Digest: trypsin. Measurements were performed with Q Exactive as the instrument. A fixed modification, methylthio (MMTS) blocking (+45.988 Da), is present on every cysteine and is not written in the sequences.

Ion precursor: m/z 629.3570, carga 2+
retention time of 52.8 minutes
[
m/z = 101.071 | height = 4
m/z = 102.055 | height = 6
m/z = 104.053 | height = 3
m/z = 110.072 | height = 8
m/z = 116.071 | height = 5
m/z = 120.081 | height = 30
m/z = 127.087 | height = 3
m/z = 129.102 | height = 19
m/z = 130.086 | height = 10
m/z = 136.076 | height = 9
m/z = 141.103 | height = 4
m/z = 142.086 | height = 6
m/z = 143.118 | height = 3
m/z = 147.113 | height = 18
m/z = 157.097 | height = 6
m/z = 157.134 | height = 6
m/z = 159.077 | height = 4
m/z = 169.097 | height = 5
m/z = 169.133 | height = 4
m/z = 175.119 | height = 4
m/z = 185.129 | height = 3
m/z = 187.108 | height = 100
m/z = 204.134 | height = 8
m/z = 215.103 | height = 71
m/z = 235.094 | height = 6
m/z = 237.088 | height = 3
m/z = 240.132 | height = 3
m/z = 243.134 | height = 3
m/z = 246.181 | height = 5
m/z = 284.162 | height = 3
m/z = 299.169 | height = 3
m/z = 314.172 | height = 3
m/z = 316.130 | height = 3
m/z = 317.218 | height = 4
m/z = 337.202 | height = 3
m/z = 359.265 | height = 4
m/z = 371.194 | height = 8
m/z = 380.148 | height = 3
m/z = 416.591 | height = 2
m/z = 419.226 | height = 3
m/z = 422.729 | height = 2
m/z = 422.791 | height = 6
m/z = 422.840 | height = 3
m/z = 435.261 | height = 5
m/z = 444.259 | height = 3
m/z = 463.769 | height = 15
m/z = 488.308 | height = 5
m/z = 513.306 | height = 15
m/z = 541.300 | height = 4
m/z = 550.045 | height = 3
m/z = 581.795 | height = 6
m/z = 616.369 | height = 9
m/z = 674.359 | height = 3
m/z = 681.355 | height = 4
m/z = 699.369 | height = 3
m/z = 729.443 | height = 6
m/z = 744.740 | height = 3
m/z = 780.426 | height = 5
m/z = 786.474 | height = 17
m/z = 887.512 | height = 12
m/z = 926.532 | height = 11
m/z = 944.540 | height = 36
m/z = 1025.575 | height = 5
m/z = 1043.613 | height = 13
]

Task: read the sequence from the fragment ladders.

With m/z 629.3570 and charge 2+, the precursor has a neutral mass of 1256.699 Da.

y ladder from the C-terminus, baseline water + proton = 19.018:
y1 147.113: +128.095 = K
y2 246.181: +99.068 = V
y3 359.265: +113.084 = L/I
y4 488.308: +129.043 = E
y5 616.369: +128.061 = Q
y6 729.443: +113.074 = L/I
y7 786.474: +57.031 = G
y8 887.512: +101.038 = T
y9 944.540: +57.028 = G
y10 1043.613: +99.073 = V
From the last y ion to the whole peptide (MH+): 214.09 = a mass that would fit D + V

b series read N-terminus first; origin at a proton (1.007):
b2 215.103: +214.096 = a mass that would fit D + V
b3 314.172: +99.069 = V
b4 371.194: +57.022 = G

Sequence with mass gaps: (214.096 Da)VGTGLQELVK. I and L are not distinguished.

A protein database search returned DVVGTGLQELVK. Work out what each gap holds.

The gap of 214.096 is DV, calculated 214.095.
The peptide's calculated mass is 1256.698 Da.

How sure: 99%
What each peak is: 101.071 -> imm(Q) | 102.055 -> imm(E) | 129.102 -> y1-18 | 130.086 -> y1-17 | 147.113 -> y1 | 157.097 -> internal VG | 159.077 -> internal GT | 187.108 -> a2 | 215.103 -> b2 | 243.134 -> internal EL | 246.181 -> y2 | 299.169 -> internal GLQ | 314.172 -> b3 | 359.265 -> y3 | 371.194 -> b4 | 435.261 -> y8-18^2+ | 444.259 -> y8^2+ | 463.769 -> y9-18^2+ | 488.308 -> y4 | 513.306 -> y10-18^2+ | 616.369 -> y5 | 729.443 -> y6 | 786.474 -> y7 | 887.512 -> y8 | 926.532 -> y9-18 | 944.540 -> y9 | 1043.613 -> y10